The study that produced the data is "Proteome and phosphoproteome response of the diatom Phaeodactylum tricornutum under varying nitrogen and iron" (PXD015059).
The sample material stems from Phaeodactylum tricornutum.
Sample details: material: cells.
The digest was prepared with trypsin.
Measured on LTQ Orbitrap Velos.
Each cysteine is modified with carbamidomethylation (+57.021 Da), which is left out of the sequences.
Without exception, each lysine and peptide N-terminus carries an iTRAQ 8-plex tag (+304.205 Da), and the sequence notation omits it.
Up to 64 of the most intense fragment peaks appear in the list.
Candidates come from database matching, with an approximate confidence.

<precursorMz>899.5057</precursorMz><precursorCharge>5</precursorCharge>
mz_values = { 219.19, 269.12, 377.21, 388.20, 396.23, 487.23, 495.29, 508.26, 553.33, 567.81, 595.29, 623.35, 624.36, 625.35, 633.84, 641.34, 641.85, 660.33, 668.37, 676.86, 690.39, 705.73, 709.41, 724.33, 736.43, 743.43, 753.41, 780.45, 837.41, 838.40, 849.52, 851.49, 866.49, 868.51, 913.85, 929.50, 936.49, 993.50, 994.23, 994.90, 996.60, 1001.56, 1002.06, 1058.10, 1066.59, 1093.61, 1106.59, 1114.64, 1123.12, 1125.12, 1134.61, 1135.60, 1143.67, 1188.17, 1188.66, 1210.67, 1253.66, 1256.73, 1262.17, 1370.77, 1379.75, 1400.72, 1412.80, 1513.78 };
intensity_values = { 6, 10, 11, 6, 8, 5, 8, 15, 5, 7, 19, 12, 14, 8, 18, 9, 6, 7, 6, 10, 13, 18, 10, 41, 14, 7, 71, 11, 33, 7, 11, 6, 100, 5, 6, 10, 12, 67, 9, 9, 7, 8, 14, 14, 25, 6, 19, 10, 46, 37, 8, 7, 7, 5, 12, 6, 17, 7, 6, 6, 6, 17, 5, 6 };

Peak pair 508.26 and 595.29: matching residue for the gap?
Taking the difference yields 87.03, in agreement with serine (S), residue mass 87.03.

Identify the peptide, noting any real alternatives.
TFAEIPNGFAAFKEIPAGGLVQLLFFIGVLESSVM(+15.99)R, 0.99

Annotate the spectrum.
internal PNG (269.12), internal PAGGL (396.23), internal PNGFA (487.23), internal PAGGLV (495.29), y4 (508.26), b2 (553.33), y5 (595.29), b3 (624.36), y6-CH4SO (660.33), internal FKE (709.41), y6 (724.33), b4 (753.41), internal AFKE (780.45), y7 (837.41), b5 (866.49), y9-CH4SO (929.50), y8 (936.49), y9 (993.50), b13 2+ (1002.06), b14 2+ (1066.59), y10 (1106.59), b15 2+ (1123.12), y21 2+ (1125.12), b8 (1134.61), y11 (1253.66), y12 (1400.72)